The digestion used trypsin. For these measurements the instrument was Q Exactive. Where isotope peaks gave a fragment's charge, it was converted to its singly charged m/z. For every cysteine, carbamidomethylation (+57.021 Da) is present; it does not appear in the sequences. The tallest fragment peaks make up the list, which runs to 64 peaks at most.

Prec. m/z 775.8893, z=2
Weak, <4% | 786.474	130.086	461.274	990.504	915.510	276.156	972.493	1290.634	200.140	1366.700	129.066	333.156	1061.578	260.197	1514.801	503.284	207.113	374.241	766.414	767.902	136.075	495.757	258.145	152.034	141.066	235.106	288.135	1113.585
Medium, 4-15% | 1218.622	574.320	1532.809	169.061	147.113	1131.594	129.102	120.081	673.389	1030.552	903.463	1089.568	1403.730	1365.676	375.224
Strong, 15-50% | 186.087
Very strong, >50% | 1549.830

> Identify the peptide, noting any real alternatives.
GQFSTDELVAQVEK (confident)

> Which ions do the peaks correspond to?
| m/z | ion |
|---|---|
| 120.081 | immonium F |
| 129.102 | y1-H2O |
| 130.086 | y1-NH3 |
| 147.113 | y1 |
| 169.061 | b2-NH3 |
| 186.087 | b2 |
| 258.145 | y2-H2O |
| 276.156 | y2 |
| 333.156 | b3 |
| 375.224 | y3 |
| 503.284 | y4 |
| 574.320 | y5 |
| 673.389 | y6 |
| 786.474 | y7 |
| 915.510 | y8 |
| 1030.552 | y9 |
| 1113.585 | y10-H2O |
| 1131.594 | y10 |
| 1218.622 | y11 |